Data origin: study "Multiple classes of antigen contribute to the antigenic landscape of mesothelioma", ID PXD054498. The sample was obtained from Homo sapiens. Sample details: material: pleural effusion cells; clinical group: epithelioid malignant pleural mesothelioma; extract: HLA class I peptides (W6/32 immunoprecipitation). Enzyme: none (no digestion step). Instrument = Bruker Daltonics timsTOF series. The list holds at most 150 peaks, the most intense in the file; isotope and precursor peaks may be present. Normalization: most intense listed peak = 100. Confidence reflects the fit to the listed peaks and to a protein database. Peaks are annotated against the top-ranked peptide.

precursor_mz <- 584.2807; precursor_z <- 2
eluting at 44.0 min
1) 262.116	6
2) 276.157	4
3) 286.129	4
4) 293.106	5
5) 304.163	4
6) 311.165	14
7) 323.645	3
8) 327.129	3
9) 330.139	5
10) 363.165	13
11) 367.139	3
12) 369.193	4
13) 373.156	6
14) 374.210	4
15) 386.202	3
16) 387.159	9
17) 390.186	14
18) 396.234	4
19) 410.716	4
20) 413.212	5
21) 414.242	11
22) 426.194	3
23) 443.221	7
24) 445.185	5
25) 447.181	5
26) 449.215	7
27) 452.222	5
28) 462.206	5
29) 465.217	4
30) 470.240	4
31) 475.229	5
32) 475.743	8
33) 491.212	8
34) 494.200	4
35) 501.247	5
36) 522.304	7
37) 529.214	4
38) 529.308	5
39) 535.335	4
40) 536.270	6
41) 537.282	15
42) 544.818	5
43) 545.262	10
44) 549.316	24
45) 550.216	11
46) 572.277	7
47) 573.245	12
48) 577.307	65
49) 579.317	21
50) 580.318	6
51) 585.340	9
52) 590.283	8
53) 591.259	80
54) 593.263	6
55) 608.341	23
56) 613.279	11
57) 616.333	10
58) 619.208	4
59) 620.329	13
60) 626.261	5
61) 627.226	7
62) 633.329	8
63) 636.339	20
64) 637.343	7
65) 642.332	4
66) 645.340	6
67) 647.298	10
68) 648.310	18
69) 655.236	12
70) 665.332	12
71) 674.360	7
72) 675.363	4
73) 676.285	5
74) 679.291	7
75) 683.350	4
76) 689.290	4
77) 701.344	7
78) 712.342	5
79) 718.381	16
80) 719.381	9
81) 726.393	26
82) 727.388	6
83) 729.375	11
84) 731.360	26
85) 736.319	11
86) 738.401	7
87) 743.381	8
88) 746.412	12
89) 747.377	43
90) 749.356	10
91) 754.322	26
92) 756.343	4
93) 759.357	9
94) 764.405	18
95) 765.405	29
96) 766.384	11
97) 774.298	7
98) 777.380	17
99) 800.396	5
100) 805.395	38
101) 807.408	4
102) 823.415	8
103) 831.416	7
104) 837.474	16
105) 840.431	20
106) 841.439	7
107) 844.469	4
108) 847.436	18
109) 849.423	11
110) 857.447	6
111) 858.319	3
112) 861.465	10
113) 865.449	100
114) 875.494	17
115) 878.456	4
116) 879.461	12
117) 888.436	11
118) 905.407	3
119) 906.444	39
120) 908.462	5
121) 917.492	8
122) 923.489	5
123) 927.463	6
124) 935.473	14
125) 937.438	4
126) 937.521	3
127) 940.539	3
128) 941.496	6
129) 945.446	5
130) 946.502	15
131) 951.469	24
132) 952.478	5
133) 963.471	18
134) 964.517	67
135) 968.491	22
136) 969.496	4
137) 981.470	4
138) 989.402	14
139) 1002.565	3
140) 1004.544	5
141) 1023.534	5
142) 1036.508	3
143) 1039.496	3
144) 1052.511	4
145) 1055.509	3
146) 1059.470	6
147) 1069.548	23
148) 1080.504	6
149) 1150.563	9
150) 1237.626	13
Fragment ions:
mz,ion
591.26,y5
577.31,b4
906.44,b7
805.40,b6
754.32,y6
549.32,a4
963.47,b8
935.47,a8
363.17,y3
573.25,y5-H2O
414.24,b3
736.32,y6-H2O
888.44,b7-H2O
674.36,b5
449.22,internal VWY
262.12,y2
945.45,b8-H2O
396.23,b3-H2O
878.46,a7
494.20,y4
675.36,b5 13C
Assignment: KVWYPMTGW
Confidence in the match: 99%
Elemental formula: C58H78N12O12S | Monoisotopic mass: 1166.5583 Da | Error: -9.8 ppm | Share of listed intensity explained: 24% | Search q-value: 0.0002 | Neutral mass: 1166.547 Da | Residues whose order the peaks leave open: K1-W3
Probable second peptide in the scan: VTQNFKFVW, charge 2, m/z 584.81; its peaks: y2 304.16, b4 443.22, y4 579.32, b5 590.28, b6 718.38, y5 726.39, y6 840.43, b7 865.45, b8 964.52, y7 968.49, y8 1069.55